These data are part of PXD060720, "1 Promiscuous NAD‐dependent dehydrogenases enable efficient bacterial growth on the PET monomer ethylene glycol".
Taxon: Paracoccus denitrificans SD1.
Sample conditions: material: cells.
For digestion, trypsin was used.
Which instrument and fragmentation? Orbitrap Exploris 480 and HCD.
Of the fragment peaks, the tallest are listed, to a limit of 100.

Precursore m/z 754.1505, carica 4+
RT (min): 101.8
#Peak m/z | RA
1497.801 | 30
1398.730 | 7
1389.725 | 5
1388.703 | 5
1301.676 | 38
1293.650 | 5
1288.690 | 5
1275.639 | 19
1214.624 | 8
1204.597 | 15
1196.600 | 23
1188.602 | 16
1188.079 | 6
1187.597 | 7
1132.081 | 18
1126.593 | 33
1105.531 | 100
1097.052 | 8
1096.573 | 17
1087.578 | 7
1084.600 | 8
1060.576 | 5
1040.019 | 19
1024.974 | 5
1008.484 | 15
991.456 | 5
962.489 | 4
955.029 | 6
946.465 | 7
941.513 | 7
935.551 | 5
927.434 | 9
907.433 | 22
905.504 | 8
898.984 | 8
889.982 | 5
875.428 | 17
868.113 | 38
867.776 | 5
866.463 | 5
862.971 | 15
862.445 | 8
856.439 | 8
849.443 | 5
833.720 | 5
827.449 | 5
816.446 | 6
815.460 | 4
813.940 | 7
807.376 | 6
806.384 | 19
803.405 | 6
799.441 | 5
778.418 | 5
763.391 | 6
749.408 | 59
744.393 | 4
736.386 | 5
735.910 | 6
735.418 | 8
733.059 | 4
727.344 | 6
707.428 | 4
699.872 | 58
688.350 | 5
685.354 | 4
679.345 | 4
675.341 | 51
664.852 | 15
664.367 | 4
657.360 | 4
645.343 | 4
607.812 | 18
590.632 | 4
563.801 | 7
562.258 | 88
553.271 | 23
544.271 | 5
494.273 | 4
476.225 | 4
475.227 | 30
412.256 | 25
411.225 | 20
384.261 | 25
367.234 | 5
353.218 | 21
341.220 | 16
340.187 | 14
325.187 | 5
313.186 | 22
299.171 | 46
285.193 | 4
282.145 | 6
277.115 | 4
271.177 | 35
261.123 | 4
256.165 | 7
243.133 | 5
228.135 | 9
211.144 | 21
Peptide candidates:
  IAAGVPIEAISEISHHIAVPTTMLSGQDR (very strong, 99%)
Theoretical neutral mass: 3012.5703 Da; Precursor error: +0.9 ppm; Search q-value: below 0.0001; Protein match: LexA repressor (lexA, A1B3Z0); Organism: Paracoccus denitrificans; Residues the ladder does not order: I1-A3, P6-I7, S11-I13, S14-H15, G26-R29
Ion assignments:
- 211.14: internal PI
- 228.14: internal AGV
- 243.13: internal IE
- 256.17: b3
- 285.19: a4
- 299.17: internal AAGV
- 313.19: b4
- 325.19: internal AGVP
- 340.19: internal PIE
- 367.23: internal GVPI
- 384.26: a5
- 411.23: internal PIEA
- 412.26: b5
- 475.23: y4
- 544.27: y10-H2O²⁺
- 553.27: y10²⁺
- 562.26: y5
- 675.34: y6
- 735.91: b15-H2O²⁺
- 763.39: y14²⁺
- 806.38: y7
- 868.11: y24³⁺
- 875.43: y16²⁺
- 905.50: b18²⁺
- 907.43: y8
- 935.55: b10
- 955.03: b19²⁺
- 991.46: y9-NH3
- 1008.48: y9
- 1040.02: y19²⁺
- 1096.57: y20²⁺
- 1105.53: y10
- 1132.08: y21²⁺
- 1187.60: y22-H2O²⁺
- 1188.08: y22-NH3²⁺
- 1196.60: y22²⁺
- 1204.60: y11
- 1275.64: y12
- 1301.68: y24²⁺
- 1388.70: y13